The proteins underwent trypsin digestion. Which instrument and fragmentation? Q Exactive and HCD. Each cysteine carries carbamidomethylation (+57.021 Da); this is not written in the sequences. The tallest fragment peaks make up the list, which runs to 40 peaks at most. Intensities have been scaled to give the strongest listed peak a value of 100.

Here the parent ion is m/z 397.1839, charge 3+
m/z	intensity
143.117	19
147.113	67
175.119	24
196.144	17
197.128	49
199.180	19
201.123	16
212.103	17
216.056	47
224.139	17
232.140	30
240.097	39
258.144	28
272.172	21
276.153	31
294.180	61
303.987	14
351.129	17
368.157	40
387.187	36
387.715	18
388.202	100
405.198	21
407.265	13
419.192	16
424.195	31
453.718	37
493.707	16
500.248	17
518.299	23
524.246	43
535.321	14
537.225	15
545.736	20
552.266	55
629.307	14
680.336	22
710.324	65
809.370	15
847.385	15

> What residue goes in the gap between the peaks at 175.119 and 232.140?
Delta = 57.021; match: glycine (G) (residue mass 57.021).

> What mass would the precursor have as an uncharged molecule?
1188.530 Da = 3 × (m/z − 1.00728).

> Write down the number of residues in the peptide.
Its length is 9 residues.

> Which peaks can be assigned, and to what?
175.12 -> y1; 232.14 -> y2; 524.25 -> y4; 710.32 -> y5; 847.39 -> y6; 424.20 -> y6++; 545.74 -> y8++; 537.23 -> y8-NH3++

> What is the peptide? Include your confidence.
1. VNEHWYEGR: near certain

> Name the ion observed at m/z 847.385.
Assignment for m/z 847.385: y6, i.e. the last 6 residues (HWYEGR), charge 1+.

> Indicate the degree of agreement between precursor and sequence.
The m/z calculates to 397.1843, so the error is -1.1 ppm.

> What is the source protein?
Vinexin (SORBS3, A0A3Q1M0U3), residues 526 to 534.

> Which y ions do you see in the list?
y1, y2, y4, y5, y6 and y8.